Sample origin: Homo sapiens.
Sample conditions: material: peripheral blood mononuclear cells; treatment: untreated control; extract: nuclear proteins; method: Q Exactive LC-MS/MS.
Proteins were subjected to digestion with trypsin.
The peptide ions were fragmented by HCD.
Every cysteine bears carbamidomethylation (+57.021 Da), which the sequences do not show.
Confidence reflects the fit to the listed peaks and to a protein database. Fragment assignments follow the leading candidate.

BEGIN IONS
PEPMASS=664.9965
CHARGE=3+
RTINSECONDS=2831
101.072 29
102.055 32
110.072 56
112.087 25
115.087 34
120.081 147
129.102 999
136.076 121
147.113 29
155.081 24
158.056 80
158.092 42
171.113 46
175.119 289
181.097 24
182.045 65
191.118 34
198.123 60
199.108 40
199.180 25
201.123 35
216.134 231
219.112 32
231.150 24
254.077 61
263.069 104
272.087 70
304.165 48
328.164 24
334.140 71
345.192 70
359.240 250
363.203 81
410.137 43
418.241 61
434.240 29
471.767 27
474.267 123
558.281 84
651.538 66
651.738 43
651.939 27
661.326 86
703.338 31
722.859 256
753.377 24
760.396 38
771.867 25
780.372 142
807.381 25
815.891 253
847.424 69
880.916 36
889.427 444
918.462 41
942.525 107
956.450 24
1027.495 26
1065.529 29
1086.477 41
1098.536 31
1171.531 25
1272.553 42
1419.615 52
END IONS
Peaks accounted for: y1 +R 175.119; y3 +AL 359.240; y4 +D 474.267; y6 +NN[Deamidated] 703.338; y10^2 558.281; y13^2 +LSE 722.859; y14^2 +D 780.372; y15^2 +A 815.891; y16^2 +F 889.427; b2 +SK 216.134; b3 +F 363.203; b4 +A 434.240; y1-17 158.092; y8-17 956.450; y9-17 1027.495; y10-17 1098.536; y14-17^2 771.867; y15-17^2 807.381; y16-17^2 880.916; b2-18 198.123; b2-17 199.108; b3-18 345.192; FA-28 internal 191.118; LS internal 201.123; FA internal 219.112; FAD internal 334.140; imm(E) 102.055; imm(R-17) 112.087; imm(F) 120.081
Putative IDs:
#1 SKFADLSEAANRNN[Deamidated]DALR	leaning, 80%
#2 SKFADLSEAANRN[Deamidated]NDALR	doubtful, 15%
These differ only in where the modification sits.
Protein: Vimentin (VIM, P08670)
Species: Homo sapiens
Observed mass: 1991.968 Da